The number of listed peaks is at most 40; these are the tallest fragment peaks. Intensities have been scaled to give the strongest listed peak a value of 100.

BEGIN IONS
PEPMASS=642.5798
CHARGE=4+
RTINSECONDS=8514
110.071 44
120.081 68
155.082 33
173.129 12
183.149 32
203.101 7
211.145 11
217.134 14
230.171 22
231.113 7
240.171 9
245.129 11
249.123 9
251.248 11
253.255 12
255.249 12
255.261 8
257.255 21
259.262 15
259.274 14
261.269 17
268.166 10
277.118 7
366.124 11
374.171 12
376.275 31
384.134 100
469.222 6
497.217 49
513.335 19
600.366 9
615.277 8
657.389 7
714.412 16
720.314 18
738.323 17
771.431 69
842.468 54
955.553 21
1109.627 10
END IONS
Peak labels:
ion	m/z
y1 +K[TMT6plex]	376.275
y2 +H	513.335
y3 +S	600.366
y4 +G	657.389
y5 +G	714.412
y6 +G	771.431
y7 +A	842.468
y8 +I	955.553
y10 +GP	1109.627
b3 +DMH	384.134
b4 +I	497.217
b7 +PGS	738.323
b3-H2O	366.124
b7-H2O	720.314
a4	469.222
internal PG	155.082
internal IP-CO	183.149
internal IP	211.145
internal PF-CO	217.134
internal FT-H2O	231.113
internal PF	245.129
internal FT	249.123
internal IPG	268.166
internal FE	277.118
internal PFE	374.171
internal PGSPFE	615.277
immonium H	110.071
immonium F	120.081
tag ion	230.171
Matches:
1. DMHIPGSPFEFTVGPIAGGGSHK[TMT6plex] - 0.99
Elemental formula: C113[13C]4H176N29[15N]O33S
Calculated monoisotopic mass: 2566.2841 Da
Error: +2.3 ppm
Intensity explained: 84%
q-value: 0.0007
From protein: Calponin-homology (CH) domain-containing protein (MGAL_10B092334B, A0A8B6CEG0)
Protein positions: 2303-2325
Taxon: Mytilus galloprovincialis
Order not shown by the fragments: D1-H3, P5-S7, P8-V13, G14-P15

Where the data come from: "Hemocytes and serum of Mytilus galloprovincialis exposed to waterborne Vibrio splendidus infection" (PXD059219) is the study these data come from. The sample derives from Mytilus galloprovincialis. Sample conditions: run type: fraction series; material: hemocytes; tmt mix: 5 control and 5 Vibrio splendidus infected pools; fraction: high pH fraction 6. Digest: trypsin. Measurements were performed with LTQ Orbitrap Elite as the instrument.